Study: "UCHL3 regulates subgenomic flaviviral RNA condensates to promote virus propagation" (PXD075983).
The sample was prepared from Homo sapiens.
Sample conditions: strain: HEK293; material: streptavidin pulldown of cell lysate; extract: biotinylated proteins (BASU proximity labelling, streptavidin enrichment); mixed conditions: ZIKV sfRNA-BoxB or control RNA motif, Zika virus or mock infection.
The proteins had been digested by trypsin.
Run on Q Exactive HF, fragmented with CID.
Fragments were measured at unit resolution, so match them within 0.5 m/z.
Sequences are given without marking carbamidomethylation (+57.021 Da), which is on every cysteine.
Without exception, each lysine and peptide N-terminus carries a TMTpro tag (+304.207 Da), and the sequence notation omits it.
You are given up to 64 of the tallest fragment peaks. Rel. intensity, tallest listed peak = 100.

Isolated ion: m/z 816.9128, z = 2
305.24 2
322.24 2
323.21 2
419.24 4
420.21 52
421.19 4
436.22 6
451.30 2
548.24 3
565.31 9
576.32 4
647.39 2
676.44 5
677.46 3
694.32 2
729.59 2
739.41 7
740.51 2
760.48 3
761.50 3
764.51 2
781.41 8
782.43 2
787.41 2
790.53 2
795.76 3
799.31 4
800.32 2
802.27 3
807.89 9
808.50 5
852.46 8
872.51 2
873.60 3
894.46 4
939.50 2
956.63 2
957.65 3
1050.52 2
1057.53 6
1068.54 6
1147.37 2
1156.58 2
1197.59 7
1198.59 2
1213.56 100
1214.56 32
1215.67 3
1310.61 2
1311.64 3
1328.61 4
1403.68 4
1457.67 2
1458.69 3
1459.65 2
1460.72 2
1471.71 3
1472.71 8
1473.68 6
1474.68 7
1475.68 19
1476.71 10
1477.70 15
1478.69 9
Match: N(deam)GVYISEENFR
Chance of being right: 0.99
PTMs: deamidation on N1; Calculated monoisotopic mass: 1631.8116 Da; Precursor mass error: -0.3 ppm; Backbone bonds with an ion: 9 of 10; Measured neutral mass: 1631.811 Da
Assignments:
305.24 2 n/a
322.24 2 y2
323.21 2 n/a
419.24 4 y3-NH3
420.21 52 b1
421.19 4 b1 M+1
436.22 6 y3
451.30 2 n/a
548.24 3 n/a
565.31 9 y4
576.32 4 b3
647.39 2 n/a
676.44 5 y5-H2O
677.46 3 n/a
694.32 2 y5
729.59 2 n/a
739.41 7 b4
740.51 2 b4 M+1
760.48 3 n/a
761.50 3 n/a
764.51 2 n/a
781.41 8 y6
782.43 2 y6 M+1
787.41 2 n/a
790.53 2 n/a
795.76 3 n/a
799.31 4 n/a
800.32 2 n/a
802.27 3 n/a
807.89 9 prec-H2O(2+)
808.50 5 n/a
852.46 8 b5
872.51 2 n/a
873.60 3 n/a
894.46 4 y7
939.50 2 b6
956.63 2 n/a
957.65 3 n/a
1050.52 2 b7-H2O
1057.53 6 y8
1068.54 6 b7
1147.37 2 n/a
1156.58 2 n/a
1197.59 7 b8
1198.59 2 b8 M+1
1213.56 100 y10
1214.56 32 y10 M+1
1215.67 3 n/a
1310.61 2 n/a
1311.64 3 b9
1328.61 4 n/a
1403.68 4 n/a
1457.67 2 n/a
1458.69 3 b10
1459.65 2 b10 M+1
1460.72 2 n/a
1471.71 3 n/a
1472.71 8 n/a
1473.68 6 n/a
1474.68 7 n/a
1475.68 19 n/a
1476.71 10 n/a
1477.70 15 n/a
1478.69 9 n/a